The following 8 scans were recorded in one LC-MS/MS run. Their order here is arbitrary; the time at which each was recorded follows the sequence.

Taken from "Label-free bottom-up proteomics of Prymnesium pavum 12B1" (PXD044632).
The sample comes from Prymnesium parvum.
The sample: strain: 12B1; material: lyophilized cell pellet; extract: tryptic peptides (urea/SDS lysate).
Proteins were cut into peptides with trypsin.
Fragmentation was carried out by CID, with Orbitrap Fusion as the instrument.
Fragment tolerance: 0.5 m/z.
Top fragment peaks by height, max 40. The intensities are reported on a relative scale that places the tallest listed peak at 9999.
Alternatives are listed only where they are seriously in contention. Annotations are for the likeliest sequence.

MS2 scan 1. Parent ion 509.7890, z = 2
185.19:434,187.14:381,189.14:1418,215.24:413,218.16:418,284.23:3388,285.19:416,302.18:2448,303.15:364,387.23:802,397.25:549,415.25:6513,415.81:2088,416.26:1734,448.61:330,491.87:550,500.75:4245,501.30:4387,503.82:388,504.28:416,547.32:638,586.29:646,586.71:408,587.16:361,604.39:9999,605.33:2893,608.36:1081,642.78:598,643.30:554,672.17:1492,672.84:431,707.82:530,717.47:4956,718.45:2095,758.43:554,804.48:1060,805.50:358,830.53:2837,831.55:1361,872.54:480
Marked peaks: 218.16 = y2+ +AK, 547.32 = y5+ +DTL, 604.39 = y6+ +G, 717.47 = y7+ +L, 830.53 = y8+ +I, 415.81 = y8++, 189.14 = b2+ +ST, 302.18 = b3+ +I, 415.25 = b4+ +L, 872.54 = b9+, 586.29 = y6-H2O+, 284.23 = b3-H2O+, 397.25 = b4-H2O+, 387.23 = a4+, 500.75 = p-H2O++, 605.33 = y6+ M+1, 718.45 = y7+ M+1, 831.55 = y8+ M+1
Likeliest peptide: STILGDTLAK
Chance of being right: 99%
Retention time: 62.0 min

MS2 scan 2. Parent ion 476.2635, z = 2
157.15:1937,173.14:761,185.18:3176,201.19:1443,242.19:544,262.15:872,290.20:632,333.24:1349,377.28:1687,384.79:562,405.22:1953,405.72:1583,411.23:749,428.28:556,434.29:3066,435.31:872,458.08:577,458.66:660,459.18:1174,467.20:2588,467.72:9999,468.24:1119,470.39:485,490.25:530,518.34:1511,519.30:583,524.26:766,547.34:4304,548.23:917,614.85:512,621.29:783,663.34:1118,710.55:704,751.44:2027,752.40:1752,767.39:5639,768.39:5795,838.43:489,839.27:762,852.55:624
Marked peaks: 262.15 = y2+ +SR, 333.24 = y3+ +A, 434.29 = y4+ +T, 547.34 = y5+ +L, 710.55 = y6+ +Y, 767.39 = y7+ +G, 838.43 = y8+ +A, 185.18 = b2+ +LA, 242.19 = b3+ +G, 405.22 = b4+ +Y, 518.34 = b5+ +L, 377.28 = a4+, 490.25 = a5+, 157.15 = a2+ or y1-H2O+, 467.72 = p-H2O++, 435.31 = y4+ M+1, 519.30 = b5+ M+1, 548.23 = y5+ M+1
Likeliest peptide: LAGYLTASR
Chance of being right: 99%
Retention time: 46.6 min

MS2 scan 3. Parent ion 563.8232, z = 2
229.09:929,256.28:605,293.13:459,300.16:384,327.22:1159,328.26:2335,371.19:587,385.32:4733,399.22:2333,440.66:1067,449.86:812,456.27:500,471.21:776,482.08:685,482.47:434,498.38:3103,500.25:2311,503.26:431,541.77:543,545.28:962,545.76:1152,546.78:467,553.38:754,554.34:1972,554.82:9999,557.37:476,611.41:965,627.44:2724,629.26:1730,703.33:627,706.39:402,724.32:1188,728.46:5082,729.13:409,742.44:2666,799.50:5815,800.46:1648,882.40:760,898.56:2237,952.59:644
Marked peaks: 385.32 = y3+ +PLR, 498.38 = y4+ +L, 627.44 = y5+ +E, 728.46 = y6+ +T, 799.50 = y7+ +A, 898.56 = y8+ +V, 449.86 = y8++, 229.09 = b2+ +LD, 328.26 = b3+ +V, 399.22 = b4+ +A, 500.25 = b5+ +T, 629.26 = b6+ +E, 742.44 = b7+ +L, 952.59 = b9+ +PL, 611.41 = b6-H2O+, 724.32 = b7-H2O+, 300.16 = a3+, 371.19 = a4+, 554.82 = p-H2O++, 800.46 = y7+ M+1
Likeliest peptide: LDVATELPLR
Chance of being right: 99%
Retention time: 83.1 min

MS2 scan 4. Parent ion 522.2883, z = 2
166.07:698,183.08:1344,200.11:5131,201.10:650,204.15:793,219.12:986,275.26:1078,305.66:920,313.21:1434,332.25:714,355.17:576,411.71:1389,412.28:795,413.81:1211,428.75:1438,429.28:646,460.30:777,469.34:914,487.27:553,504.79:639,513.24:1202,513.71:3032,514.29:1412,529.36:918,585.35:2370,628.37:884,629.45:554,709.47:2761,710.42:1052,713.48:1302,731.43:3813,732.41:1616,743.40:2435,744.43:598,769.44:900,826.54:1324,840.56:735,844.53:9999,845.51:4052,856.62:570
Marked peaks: 204.15 = y2+ +GK, 275.26 = y3+ +A, 731.43 = y7+, 844.53 = y8+ +I, 487.27 = y9++ +Q, 200.11 = b2+ +AQ, 313.21 = b3+ +I, 769.44 = b7+, 840.56 = b8+ +A, 713.48 = y7-H2O+, 826.54 = y8-H2O+, 413.81 = y8-H2O++, 183.08 = b2-NH3+, 628.37 = a6+, 513.71 = p-H2O++, 732.41 = y7+ M+1, 845.51 = y8+ M+1
Likeliest peptide: AQIDDLLAGK
Chance of being right: 99%
Retention time: 75.1 min

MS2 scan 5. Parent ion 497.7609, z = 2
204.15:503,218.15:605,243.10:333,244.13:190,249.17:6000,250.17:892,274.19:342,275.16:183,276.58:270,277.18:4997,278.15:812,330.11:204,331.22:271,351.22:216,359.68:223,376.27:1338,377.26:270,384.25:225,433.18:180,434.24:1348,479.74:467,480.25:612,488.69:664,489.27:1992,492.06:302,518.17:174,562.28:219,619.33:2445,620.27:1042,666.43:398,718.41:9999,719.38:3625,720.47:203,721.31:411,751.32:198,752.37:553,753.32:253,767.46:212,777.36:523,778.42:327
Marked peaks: 218.15 = y2+ +AK, 434.24 = y4+ +TD, 562.28 = y5+ +Q, 619.33 = y6+ +G, 718.41 = y7+ +V, 359.68 = y7++, 277.18 = b2+ +YI, 376.27 = b3+ +V, 433.18 = b4+ +G, 777.36 = b7+ +QTD, 249.17 = a2+, 377.26 = b3+ M+1, 620.27 = y6+ M+1, 719.38 = y7+ M+1, 778.42 = b7+ M+1
Likeliest peptide: YIVGQTDAK
Chance of being right: 99%
Retention time: 29.1 min

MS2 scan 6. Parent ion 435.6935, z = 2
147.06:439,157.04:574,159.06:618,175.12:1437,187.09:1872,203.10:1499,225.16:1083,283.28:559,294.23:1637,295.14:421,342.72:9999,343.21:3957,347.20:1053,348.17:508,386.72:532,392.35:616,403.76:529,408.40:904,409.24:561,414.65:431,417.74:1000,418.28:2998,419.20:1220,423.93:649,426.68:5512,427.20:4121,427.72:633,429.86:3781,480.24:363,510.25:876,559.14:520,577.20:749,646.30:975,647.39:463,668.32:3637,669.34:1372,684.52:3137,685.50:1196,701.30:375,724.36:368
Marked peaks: 147.06 = y1+ +K, 294.23 = y2+ +F, 409.24 = y3+ +D, 510.25 = y4+ +T, 668.32 = y6+ +GT, 203.10 = b2+ +SD, 577.20 = b6+, 724.36 = b7+ +F, 343.21 = b4-H2O+, 559.14 = b6-H2O+, 175.12 = a2+, 426.68 = p-H2O++, 669.34 = y6+ M+1
Likeliest peptide: SDGTTDFK
Chance of being right: 99%
Retention time: 16.1 min

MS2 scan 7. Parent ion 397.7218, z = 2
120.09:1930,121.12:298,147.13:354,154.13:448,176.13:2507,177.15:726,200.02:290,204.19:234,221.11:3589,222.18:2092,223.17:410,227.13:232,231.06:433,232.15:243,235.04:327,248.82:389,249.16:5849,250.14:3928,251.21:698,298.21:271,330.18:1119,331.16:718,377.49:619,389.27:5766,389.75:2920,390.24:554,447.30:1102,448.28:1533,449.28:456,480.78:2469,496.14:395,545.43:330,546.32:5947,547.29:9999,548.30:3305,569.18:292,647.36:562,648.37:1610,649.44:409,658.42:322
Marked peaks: 147.13 = y1+ +K, 447.30 = y4+ +SNV, 546.32 = y5+ +V, 647.36 = y6+ +T, 249.16 = b2+ +FT, 648.37 = b6+, 231.06 = b2-H2O+, 330.18 = b3-H2O+, 221.11 = a2+, 649.44 = b6+ M+1
Likeliest peptide: FTVSNVK
Chance of being right: 98%
Retention time: 32.9 min

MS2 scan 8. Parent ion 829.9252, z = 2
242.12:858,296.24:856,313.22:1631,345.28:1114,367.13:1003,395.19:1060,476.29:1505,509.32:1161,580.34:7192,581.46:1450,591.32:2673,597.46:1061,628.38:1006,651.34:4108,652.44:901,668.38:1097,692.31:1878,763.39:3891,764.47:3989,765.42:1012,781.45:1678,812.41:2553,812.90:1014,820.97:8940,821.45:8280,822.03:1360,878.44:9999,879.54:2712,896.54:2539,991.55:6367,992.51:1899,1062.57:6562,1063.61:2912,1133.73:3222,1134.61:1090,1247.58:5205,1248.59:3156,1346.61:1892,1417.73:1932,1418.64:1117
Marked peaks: 345.28 = y3+ +VAR, 476.29 = y4+ +M, 591.32 = y5+ +D, 692.31 = y6+ +T, 763.39 = y7+ +A, 878.44 = y8+ +D, 991.55 = y9+ +L, 1062.57 = y10+ +A, 1133.73 = y11+ +A, 1247.58 = y12+ +N, 1346.61 = y13+ +V, 1417.73 = y14+ +A, 242.12 = b2+ +QL, 313.22 = b3+ +A, 597.46 = b6+ +VNA, 668.38 = b7+ +A, 781.45 = b8+ +L, 896.54 = b9+ +D, 296.24 = b3-NH3+, 395.19 = b4-NH3+, 509.32 = b5-NH3+, 580.34 = b6-NH3+, 651.34 = b7-NH3+, 764.47 = b8-NH3+, 820.97 = p-H2O++, 581.46 = b6-NH3+ M+1, 652.44 = b7-NH3+ M+1, 765.42 = b8-NH3+ M+1, 879.54 = y8+ M+1, 992.51 = y9+ M+1, 1063.61 = y10+ M+1, 1134.61 = y11+ M+1, 1248.59 = y12+ M+1, 1418.64 = y14+ M+1
Likeliest peptide: QLAVNAALDATDMVAR
Chance of being right: 99%
Retention time: 92.5 min